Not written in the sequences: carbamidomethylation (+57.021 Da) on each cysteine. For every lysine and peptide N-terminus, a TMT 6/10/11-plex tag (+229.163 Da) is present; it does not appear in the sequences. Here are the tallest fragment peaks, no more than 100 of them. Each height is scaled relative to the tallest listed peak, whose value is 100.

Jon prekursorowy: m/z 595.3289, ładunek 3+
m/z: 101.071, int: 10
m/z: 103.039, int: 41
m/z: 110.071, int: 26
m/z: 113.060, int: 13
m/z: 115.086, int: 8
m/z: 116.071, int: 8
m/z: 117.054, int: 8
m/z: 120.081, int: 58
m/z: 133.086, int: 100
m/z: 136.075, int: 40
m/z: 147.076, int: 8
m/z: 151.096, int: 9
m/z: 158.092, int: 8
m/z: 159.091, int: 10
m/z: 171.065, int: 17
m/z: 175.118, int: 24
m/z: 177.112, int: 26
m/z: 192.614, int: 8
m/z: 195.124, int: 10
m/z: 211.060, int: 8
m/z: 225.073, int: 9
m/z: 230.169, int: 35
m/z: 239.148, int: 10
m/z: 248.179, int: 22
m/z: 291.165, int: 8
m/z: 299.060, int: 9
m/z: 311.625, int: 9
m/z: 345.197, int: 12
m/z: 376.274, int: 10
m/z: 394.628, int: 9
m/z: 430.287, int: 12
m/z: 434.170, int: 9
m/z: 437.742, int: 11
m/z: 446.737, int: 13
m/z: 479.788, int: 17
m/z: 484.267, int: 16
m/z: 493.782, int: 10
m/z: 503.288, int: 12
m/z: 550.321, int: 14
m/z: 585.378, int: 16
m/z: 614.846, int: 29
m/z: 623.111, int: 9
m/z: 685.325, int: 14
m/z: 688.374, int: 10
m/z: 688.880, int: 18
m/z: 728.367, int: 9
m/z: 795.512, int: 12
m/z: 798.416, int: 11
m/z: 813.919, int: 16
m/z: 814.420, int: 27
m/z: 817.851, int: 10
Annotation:
* 101.071 = imm(Q)
* 120.081 = imm(F)
* 136.075 = imm(Y)
* 158.092 = y1-NH3
* 175.118 = y1
* 230.169 = cleaved tag
* 291.165 = b3-NH3(2+)
* 345.197 = b1
* 484.267 = b2-NH3
* 493.782 = b6(2+)
* 503.288 = internal LLEF
* 550.321 = b7(2+)
* 614.846 = b8(2+)
* 685.325 = y5
* 688.374 = b9(2+)
* 798.416 = y6
Best match: DRPFQLLEFYAR
Certainty: 99%
Modified residues: only the fixed ones | Molecular formula: C81[13C]4H127N20[15N]O21 | Theoretical neutral mass: 1782.9620 Da | Mass error: +1.6 ppm | Share of listed intensity explained: 36% | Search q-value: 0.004 | Measured neutral mass: 1782.965 Da

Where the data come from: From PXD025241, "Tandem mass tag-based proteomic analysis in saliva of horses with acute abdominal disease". The sample was sourced from Equus caballus. Conditions of this sample: material: saliva; mixed conditions: acute abdominal disease and healthy horses with pooled internal standard. Enzymatic digestion was performed using trypsin. Source instrument: Q Exactive Plus.